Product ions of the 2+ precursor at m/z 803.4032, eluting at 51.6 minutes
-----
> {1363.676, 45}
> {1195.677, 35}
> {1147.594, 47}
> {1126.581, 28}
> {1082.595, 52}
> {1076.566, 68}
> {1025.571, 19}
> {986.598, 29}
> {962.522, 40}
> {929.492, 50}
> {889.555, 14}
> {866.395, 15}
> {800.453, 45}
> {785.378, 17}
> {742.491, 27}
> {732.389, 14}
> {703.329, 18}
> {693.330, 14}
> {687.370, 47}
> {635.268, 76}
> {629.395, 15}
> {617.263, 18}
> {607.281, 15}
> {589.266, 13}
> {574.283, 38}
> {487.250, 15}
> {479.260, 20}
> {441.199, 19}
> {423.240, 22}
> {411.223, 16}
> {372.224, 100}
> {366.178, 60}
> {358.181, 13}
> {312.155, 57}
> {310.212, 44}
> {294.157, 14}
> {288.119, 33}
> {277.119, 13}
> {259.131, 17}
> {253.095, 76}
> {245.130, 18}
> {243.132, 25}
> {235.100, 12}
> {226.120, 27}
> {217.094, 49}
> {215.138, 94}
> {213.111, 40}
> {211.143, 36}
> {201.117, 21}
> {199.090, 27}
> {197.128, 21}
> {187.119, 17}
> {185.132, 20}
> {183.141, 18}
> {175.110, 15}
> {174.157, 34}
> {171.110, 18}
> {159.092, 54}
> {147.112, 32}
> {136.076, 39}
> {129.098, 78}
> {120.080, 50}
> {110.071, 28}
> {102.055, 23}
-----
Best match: EISEAFEILSDPQK - 99%
Modifications: none | Elemental formula: C71H112N16O26 | Monoisotopic mass: 1604.7934 Da | Observed mass: 1604.792 Da | Order not fixed by the main ion series: E1-I2, S3-E4, P12-Q13
Annotated peaks:
-----
> {1363.676, 45} y12
> {1195.677, 35} ?
> {1147.594, 47} y10
> {1126.581, 28} ?
> {1082.595, 52} ?
> {1076.566, 68} y9
> {1025.571, 19} ?
> {986.598, 29} ?
> {962.522, 40} ?
> {929.492, 50} y8
> {889.555, 14} ?
> {866.395, 15} ?
> {800.453, 45} y7
> {785.378, 17} ?
> {742.491, 27} ?
> {732.389, 14} ?
> {703.329, 18} ?
> {693.330, 14} ?
> {687.370, 47} y6
> {635.268, 76} ?
> {629.395, 15} ?
> {617.263, 18} ?
> {607.281, 15} ?
> {589.266, 13} ?
> {574.283, 38} y5
> {487.250, 15} y4
> {479.260, 20} ?
> {441.199, 19} b4-H2O
> {423.240, 22} ?
> {411.223, 16} ?
> {372.224, 100} y3
> {366.178, 60} ?
> {358.181, 13} ?
> {312.155, 57} b3-H2O
> {310.212, 44} ?
> {294.157, 14} ?
> {288.119, 33} int SEA
> {277.119, 13} ?
> {259.131, 17} ?
> {253.095, 76} ?
> {245.130, 18} ?
> {243.132, 25} b2
> {235.100, 12} ?
> {226.120, 27} ?
> {217.094, 49} ?
> {215.138, 94} a2
> {213.111, 40} ?
> {211.143, 36} ?
> {201.117, 21} ?
> {199.090, 27} ?
> {197.128, 21} ?
> {187.119, 17} ?
> {185.132, 20} ?
> {183.141, 18} ?
> {175.110, 15} ?
> {174.157, 34} ?
> {171.110, 18} ?
> {159.092, 54} ?
> {147.112, 32} y1
> {136.076, 39} ?
> {129.098, 78} ?
> {120.080, 50} imm(F)
> {110.071, 28} ?
> {102.055, 23} a1
-----

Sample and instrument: Protein digestion was performed with trypsin.